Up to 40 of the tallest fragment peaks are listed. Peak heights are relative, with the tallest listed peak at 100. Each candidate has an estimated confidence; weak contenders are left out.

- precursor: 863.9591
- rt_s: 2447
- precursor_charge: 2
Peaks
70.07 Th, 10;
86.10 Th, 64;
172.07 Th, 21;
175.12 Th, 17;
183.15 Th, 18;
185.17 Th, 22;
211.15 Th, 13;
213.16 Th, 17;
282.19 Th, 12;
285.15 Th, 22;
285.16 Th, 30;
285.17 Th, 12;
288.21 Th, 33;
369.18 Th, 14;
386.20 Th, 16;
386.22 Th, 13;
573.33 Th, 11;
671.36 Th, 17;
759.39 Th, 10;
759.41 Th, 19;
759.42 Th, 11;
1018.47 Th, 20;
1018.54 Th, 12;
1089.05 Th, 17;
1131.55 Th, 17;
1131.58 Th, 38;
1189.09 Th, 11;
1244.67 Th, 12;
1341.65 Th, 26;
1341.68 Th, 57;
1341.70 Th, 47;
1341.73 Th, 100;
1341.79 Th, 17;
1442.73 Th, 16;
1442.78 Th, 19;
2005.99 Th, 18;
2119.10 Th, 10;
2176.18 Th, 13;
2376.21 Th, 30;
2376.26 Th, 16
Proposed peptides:
1) NGLTPILC[Carbamidomethyl]VGEGLDIR (0.99)
Modified residues: carbamidomethylation on C8
Molecular formula: C74H127N21O24S
Error: -2.7 ppm
Backbone bonds with an ion: 8 of 15
What each peak is: 70.07 = Imm-P, 86.10 = Imm-L/I, 172.07 = b2, 175.12 = y1, 183.15 = int PI-CO, 211.15 = int PI, 285.15 = b3, 369.18 = b4-NH3, 386.20 = b4, 573.33 = y5, 671.36 = y12++, 759.41 = y7, 1131.58 = y10, 1244.67 = y11, 1341.73 = y12, 1442.78 = y13

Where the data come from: This sample is of Streptomyces globisporus origin. Mycelium sonicated in ammonium bicarbonate, TCA/acetone precipitation, DTT reduction, iodoacetamide alkylation, trypsin/LysC digestion; microflow C18 LC (90 min gradient) on a TripleTOF 5600, positive ESI, data-dependent acquisition. Cleaved with trypsin. Acquisition was done on TripleTOF 5600.